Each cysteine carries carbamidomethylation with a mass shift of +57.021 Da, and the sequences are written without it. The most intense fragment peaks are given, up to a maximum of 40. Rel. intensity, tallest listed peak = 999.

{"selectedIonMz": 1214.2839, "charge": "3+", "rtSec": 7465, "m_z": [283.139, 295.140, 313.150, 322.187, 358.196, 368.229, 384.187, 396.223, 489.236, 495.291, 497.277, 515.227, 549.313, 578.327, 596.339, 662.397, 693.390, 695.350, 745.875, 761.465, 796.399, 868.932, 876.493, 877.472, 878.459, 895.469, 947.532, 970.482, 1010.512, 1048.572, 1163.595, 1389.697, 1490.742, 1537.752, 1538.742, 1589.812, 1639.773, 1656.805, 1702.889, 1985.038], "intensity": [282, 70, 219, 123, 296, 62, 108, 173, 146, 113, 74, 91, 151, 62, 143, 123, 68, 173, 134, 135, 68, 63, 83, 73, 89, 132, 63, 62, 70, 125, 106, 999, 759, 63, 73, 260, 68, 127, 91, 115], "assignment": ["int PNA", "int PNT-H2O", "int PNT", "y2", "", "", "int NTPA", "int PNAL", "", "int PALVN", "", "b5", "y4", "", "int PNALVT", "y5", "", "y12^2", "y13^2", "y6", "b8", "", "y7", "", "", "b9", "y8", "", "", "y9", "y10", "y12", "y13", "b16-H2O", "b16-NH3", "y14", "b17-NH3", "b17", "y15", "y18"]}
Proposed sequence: AMPNTPALVNAGMTSVTPNALVTPEDTADVLNIFR, 90%
PTMs: none | Elemental formula: C158H258N42O52S2 | Calculated mass: 3639.8277 Da | Mass error: +0.6 ppm | Intensity explained: 83%

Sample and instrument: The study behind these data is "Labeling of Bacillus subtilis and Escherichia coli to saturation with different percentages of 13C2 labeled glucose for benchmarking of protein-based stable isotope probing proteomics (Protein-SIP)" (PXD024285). Species in the dataset: Escherichia coli and Bacillus subtilis subsp. subtilis 6051-HGW. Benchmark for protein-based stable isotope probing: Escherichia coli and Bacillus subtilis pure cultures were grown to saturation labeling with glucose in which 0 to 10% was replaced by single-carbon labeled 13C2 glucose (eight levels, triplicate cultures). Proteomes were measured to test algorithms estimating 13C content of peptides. Conditions of this sample: strain: K12; material: cells; medium: M9 minimal medium with glucose; treatment: glucose-2-13C labeling; dose: 0% 13C2 glucose (natural abundance). Protease: trypsin. Acquired on Q Exactive Plus with HCD.